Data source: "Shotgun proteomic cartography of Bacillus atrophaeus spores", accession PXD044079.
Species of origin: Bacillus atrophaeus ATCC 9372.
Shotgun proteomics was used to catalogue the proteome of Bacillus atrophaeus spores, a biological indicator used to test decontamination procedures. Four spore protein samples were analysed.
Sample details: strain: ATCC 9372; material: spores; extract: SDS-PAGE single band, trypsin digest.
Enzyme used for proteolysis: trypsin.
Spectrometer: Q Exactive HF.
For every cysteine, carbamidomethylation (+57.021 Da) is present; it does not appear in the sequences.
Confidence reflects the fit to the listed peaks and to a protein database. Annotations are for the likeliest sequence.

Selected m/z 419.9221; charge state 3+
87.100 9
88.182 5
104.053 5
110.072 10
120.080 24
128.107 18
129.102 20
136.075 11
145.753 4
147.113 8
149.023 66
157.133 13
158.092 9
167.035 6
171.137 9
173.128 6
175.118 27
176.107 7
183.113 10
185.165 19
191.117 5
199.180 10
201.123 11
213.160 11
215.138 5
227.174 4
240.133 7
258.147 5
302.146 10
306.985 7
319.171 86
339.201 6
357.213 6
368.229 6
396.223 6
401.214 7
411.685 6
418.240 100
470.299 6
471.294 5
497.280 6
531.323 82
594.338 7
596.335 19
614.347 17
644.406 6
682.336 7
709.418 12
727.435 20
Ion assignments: 158.092 -> y1-NH3, 173.128 -> internal SL-CO, 175.118 -> y1, 183.113 -> internal SL-H2O, 185.165 -> internal IV-CO, 199.180 -> internal LI-CO, 201.123 -> internal SL, 213.160 -> internal IV, 227.174 -> internal LI, 240.133 -> b2-H2O, 258.147 -> b2, 302.146 -> y3-NH3, 319.171 -> y3, 357.213 -> internal GVSL, 396.223 -> b4-H2O, 401.214 -> y4-NH3, 418.240 -> y4, 470.299 -> b9 2+, 531.323 -> y5, 596.335 -> b6-H2O, 614.347 -> b6, 644.406 -> y6, 709.418 -> b7-H2O, 727.435 -> b7
Interpretation: EKGVSLIIVGSR, 98%
Mods: none | Molecular formula: C55H100N16O17 | Intensity explained: 64% | Backbone bonds with an ion: 6 of 11 | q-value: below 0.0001 | Order not shown by the fragments: E1-K2, G3-L6, G10-S11